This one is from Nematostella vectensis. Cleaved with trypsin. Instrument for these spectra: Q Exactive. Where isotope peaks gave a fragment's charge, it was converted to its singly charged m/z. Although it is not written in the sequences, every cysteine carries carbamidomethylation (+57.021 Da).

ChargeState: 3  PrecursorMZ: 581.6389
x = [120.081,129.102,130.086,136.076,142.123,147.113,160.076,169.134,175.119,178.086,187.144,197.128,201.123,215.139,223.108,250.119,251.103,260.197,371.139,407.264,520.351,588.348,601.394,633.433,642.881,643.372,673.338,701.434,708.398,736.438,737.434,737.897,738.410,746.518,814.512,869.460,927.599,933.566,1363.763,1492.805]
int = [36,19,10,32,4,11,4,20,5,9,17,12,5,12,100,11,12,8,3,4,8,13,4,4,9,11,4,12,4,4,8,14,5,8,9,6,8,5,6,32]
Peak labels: 147.113 y1 +K, 260.197 y2 +L, 407.264 y3 +F, 520.351 y4 +L, 633.433 y5 +L, 746.518 y6 +I, 1363.763 y11, 1492.805 y12 +E, 251.103 b2 +SY, 129.102 y1-H2O, 130.086 y1-NH3, 737.897 y12-H2O++, 223.108 a2, 120.081 Imm-F, 136.076 Imm-Y
Proposed peptide: SYEDEMNKILLFLK
Probability: 99%
Mods: none
Precursor mass error: -0.7 ppm
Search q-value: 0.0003
Species: Nematostella vectensis